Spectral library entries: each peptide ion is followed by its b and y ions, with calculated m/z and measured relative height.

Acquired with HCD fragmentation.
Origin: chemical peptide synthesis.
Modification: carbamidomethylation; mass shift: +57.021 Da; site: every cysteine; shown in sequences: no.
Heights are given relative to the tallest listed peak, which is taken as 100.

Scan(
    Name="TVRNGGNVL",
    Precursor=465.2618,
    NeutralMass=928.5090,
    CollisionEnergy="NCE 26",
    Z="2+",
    m_z=[132.102, 201.123, 231.170, 350.180, 357.224, 399.714, 471.267, 528.289, 585.310, 699.353, 729.400, 798.422],
    abundance=[15, 4, 6, 22, 2, 16, 1, 1, 5, 100, 8, 32],
    assignment=["y1", "b2", "y2", "b7^2+", "b3", "b8^2+", "b4", "b5", "b6", "b7", "y7", "b8"]
)

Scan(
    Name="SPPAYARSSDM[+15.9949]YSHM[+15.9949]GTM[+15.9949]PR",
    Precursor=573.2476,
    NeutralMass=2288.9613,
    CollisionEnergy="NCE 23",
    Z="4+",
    m_z=[185.092, 282.145, 353.182, 362.659, 431.189, 516.245, 577.276, 592.248, 629.754, 646.603, 670.282, 702.633, 724.312, 734.984],
    abundance=[14, 1, 1, 1, 1, 1, 1, 1, 1, 2, 4, 100, 1, 1],
    assignment=["b2", "b3", "b4", "y6^2+", "y7^2+", "b5", "y5", "y15^3+", "y10^2+", "y16^3+", "y17^3+", "y18^3+", "y6", "y19^3+"]
)

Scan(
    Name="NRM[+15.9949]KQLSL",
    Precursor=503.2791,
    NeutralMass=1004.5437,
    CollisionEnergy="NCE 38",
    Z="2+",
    m_z=[132.102, 219.134, 271.151, 273.644, 332.218, 337.674, 394.216, 418.187, 437.732, 546.282, 588.372, 674.340, 787.424, 874.456],
    abundance=[41, 100, 29, 8, 6, 49, 28, 24, 10, 66, 2, 51, 13, 3],
    assignment=["y1", "y2", "b2", "b4^2+", "y3", "b5^2+", "b6^2+", "b3", "b7^2+", "b4", "y5", "b5", "b6", "b7"]
)

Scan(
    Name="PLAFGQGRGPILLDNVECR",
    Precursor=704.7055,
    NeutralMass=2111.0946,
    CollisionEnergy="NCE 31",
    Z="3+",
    m_z=[175.119, 211.144, 282.181, 335.150, 414.230, 429.250, 442.741, 453.211, 464.192, 486.271, 491.267, 547.809, 563.261, 604.351, 614.330, 660.893, 677.304, 718.406, 721.383, 749.893, 775.428, 792.331, 813.923, 824.962, 827.452, 842.433, 884.474, 905.415, 915.968, 951.486, 1008.028, 1018.499, 1094.611, 1131.583, 1207.695, 1228.635, 1285.657],
    abundance=[4, 33, 20, 9, 1, 3, 2, 1, 4, 1, 1, 5, 2, 4, 1, 1, 17, 2, 1, 5, 1, 10, 5, 1, 1, 33, 2, 7, 44, 100, 31, 4, 1, 1, 2, 1, 2],
    assignment=["y1", "b2", "b3", "y2", "b8^2+", "b4", "b9^2+", "y7^2+", "y3", "b5", "b10^2+", "b11^2+", "y4", "b12^2+", "b6", "b13^2+", "y5", "b14^2+", "y12^2+", "y13^2+", "b15^2+", "y6", "y14^2+", "b16^2+", "b8", "y15^2+", "b9", "y7", "y16^2+", "y17^2+", "y18^2+", "y8", "b11", "y9", "b12", "y10", "y11"]
)

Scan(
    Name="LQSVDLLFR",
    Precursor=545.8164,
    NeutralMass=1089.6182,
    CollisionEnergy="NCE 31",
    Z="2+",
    m_z=[175.119, 242.150, 322.187, 329.182, 435.271, 489.274, 548.355, 663.382, 762.451, 849.483, 977.541],
    abundance=[12, 41, 7, 7, 9, 4, 12, 20, 14, 100, 4],
    assignment=["y1", "b2", "y2", "b3", "y3", "y8^2+", "y4", "y5", "y6", "y7", "y8"]
)

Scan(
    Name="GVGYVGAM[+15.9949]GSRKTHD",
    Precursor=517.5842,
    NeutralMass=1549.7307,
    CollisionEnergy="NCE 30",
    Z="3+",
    m_z=[134.045, 157.097, 214.119, 271.104, 372.151, 377.182, 400.704, 474.222, 476.250, 509.740, 538.251, 587.785, 669.317, 697.828, 800.401, 947.436, 1018.473, 1075.495],
    abundance=[1, 16, 7, 4, 2, 5, 1, 2, 2, 3, 41, 48, 11, 100, 2, 1, 1, 3],
    assignment=["y1", "b2", "b3", "y2", "y3", "b4", "y7^2+", "y8^2+", "b5", "y9^2+", "y10^2+", "y11^2+", "y12^2+", "y13^2+", "y7", "y8", "y9", "y10"]
)

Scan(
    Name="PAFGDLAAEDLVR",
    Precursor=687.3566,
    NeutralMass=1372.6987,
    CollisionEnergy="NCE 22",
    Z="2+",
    m_z=[169.097, 175.119, 274.187, 316.166, 373.187, 387.271, 488.214, 502.298, 601.298, 603.312, 631.341, 638.830, 672.335, 702.378, 743.372, 773.415, 872.415, 886.499, 987.442, 1001.526, 1058.548, 1100.526, 1199.594, 1205.616, 1276.653],
    abundance=[61, 10, 4, 26, 13, 14, 46, 15, 27, 44, 23, 12, 34, 67, 11, 76, 4, 54, 15, 23, 55, 3, 8, 100, 22],
    assignment=["b2", "y1", "y2", "b3", "b4", "y3", "b5", "y4", "b6", "y11^2+", "y5", "y12^2+", "b7", "y6", "b8", "y7", "b9", "y8", "b10", "y9", "y10", "b11", "b12", "y11", "y12"]
)

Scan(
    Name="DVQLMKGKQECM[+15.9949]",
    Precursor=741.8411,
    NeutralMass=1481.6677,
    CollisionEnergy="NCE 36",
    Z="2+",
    m_z=[166.053, 215.103, 326.084, 343.161, 448.702, 455.126, 456.245, 514.222, 570.764, 579.303, 583.185, 587.286, 634.793, 659.318, 684.328, 711.280, 715.381, 768.302, 772.402, 896.396, 900.497, 1027.437, 1140.521, 1157.598, 1268.580],
    abundance=[27, 40, 26, 100, 1, 2, 31, 2, 5, 3, 4, 5, 6, 5, 3, 5, 1, 24, 3, 19, 3, 17, 10, 4, 1],
    assignment=["y1", "b2", "y2", "b3", "y7^2+", "y3", "b4", "y8^2+", "y9^2+", "b10^2+", "y4", "b5", "y10^2+", "b11^2+", "y11^2+", "y5", "b6", "y6", "b7", "y7", "b8", "y8", "y9", "b10", "y10"]
)

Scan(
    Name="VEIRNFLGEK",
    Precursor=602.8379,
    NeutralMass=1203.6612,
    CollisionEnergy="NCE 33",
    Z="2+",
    m_z=[147.113, 229.118, 276.155, 306.677, 333.177, 342.202, 380.211, 432.240, 436.753, 446.261, 465.264, 488.782, 498.303, 529.785, 553.304, 593.329, 612.346, 707.372, 759.415, 863.473, 872.499, 929.520, 976.557, 1058.563, 1105.600],
    abundance=[87, 31, 19, 1, 72, 1, 6, 2, 1, 15, 2, 100, 9, 1, 17, 5, 11, 6, 27, 5, 34, 36, 11, 41, 7],
    assignment=["y1", "b2", "y2", "b5^2+", "y3", "b3", "b6^2+", "y7^2+", "b7^2+", "y4", "b8^2+", "y8^2+", "b4", "b9^2+", "y9^2+", "y5", "b5", "y6", "b6", "y7", "b7", "b8", "y8", "b9", "y9"]
)